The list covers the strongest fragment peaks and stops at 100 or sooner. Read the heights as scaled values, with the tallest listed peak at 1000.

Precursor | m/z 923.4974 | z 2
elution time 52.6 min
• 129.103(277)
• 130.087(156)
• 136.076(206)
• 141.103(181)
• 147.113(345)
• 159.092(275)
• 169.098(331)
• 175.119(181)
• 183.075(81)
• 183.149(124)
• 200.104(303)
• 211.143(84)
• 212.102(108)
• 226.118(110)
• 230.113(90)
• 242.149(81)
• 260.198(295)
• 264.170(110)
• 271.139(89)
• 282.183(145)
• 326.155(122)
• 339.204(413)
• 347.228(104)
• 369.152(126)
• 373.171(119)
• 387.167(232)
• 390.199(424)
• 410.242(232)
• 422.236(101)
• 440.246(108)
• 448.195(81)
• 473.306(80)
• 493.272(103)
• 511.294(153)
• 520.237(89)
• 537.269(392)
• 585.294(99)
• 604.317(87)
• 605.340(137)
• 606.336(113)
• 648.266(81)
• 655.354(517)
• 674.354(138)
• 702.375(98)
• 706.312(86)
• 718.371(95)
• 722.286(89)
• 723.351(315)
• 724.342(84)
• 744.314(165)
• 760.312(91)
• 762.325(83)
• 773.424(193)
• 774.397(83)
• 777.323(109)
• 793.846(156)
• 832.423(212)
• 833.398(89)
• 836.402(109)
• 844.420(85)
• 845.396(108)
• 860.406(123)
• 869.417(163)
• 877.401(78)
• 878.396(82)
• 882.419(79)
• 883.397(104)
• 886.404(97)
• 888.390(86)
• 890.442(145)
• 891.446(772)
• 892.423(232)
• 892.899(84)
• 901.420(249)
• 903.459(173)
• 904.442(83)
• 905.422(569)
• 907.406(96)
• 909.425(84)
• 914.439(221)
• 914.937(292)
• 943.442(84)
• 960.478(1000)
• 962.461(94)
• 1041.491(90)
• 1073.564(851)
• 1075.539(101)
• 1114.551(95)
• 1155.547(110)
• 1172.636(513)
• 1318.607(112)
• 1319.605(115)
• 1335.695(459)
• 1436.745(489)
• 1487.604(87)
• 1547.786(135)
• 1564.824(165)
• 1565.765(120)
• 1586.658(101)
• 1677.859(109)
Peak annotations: 147.113 is y1; 347.228 is y3; 718.371 is y6; 832.423 is y7; 903.459 is y8; 960.478 is y9; 1073.564 is y10; 1172.636 is y11; 1335.695 is y12; 1436.745 is y13; 169.098 is b2; 282.183 is b3; 410.242 is b4; 511.294 is b5; 674.354 is b6; 773.424 is b7; 129.103 is y1-H2O; 130.087 is y1-NH3; 1547.786 is y14-NH3; 774.397 is y14-NH3++; 264.170 is b3-H2O; 141.103 is a2; 242.149 is LGA internal; 339.204 is PIQ internal; 136.076 is imm(Y)
Call: APIQTYVLGANNQETVK (99%)
Calculated monoisotopic mass: 1844.9632 Da | Mass error: +9.2 ppm | Share of listed intensity explained: 38% | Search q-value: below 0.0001 | Protein: CWF19-like protein 1 (CWF19L1, Q69YN2) | Residues the ladder does not order: A1-P2, N12-E14, T15-V16

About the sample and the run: Origin (species): Homo sapiens. Recorded for this sample: strain: HEK293T; material: cells; genotype: overexpression of Flag-tagged human RIPK1; treatment: anti-Flag pull-down of Flag-RIPK1; extract: anti-Flag immunoprecipitate, in-gel tryptic digest. Proteins were digested with trypsin. Fragmentation by HCD; spectra measured on Orbitrap Fusion.